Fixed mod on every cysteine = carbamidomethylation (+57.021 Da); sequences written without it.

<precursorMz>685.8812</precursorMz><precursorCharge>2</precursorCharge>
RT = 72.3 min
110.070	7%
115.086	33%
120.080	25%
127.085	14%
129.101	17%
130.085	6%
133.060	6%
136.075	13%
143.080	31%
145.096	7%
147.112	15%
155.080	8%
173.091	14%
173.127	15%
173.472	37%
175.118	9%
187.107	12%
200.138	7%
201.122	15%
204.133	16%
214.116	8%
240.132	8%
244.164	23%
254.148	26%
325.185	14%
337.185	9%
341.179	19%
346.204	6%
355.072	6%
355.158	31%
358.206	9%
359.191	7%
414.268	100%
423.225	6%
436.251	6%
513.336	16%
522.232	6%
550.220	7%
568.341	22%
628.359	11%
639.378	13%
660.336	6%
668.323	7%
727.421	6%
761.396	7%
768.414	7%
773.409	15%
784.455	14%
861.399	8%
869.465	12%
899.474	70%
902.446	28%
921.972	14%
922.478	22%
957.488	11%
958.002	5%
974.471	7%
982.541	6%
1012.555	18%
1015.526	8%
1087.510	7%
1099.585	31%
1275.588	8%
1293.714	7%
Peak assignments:
147.112 → y_1 +K
204.133 → y_2 +G
414.268 → y_4 +PL
513.336 → y_5 +V
628.359 → y_6 +D
727.421 → y_7 +V
784.455 → y_8 +G
899.474 → y_9 +N[+0.9840]
1012.555 → y_10 +L
1099.585 → y_11 +S
173.091 → b_2 +AT
359.191 → b_4 +VS
957.488 → b_10
129.101 → y_1-H2O
130.085 → y_1-NH3
187.107 → y_2-NH3
155.080 → b_2-H2O
254.148 → b_3-H2O
341.179 → b_4-H2O
145.096 → a_2
244.164 → a_3
173.127 → internal TV-CO
201.122 → internal TV
Putative peptide: ATVSLN[+0.9840]GVDVPLGK [near certain]
Formula: C60H103N15O21
Error: +1.9 ppm
Matched intensity: 49%
Bond coverage: 11 of 13
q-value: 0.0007
Order taken from the database: A1-T2, P11-L12

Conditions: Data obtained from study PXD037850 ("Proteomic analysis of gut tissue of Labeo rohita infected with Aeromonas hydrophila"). The sample originates from Labeo rohita. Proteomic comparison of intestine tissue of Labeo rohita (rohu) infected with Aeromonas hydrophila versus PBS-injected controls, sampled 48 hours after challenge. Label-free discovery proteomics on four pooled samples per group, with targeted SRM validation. Experimental condition: material: intestine tissue; treatment: vehicle (PBS injection); time: 48 hours post infection. Digestion of the proteins employed trypsin. The mass spectrometer used was Orbitrap Fusion, with HCD as the fragmentation method.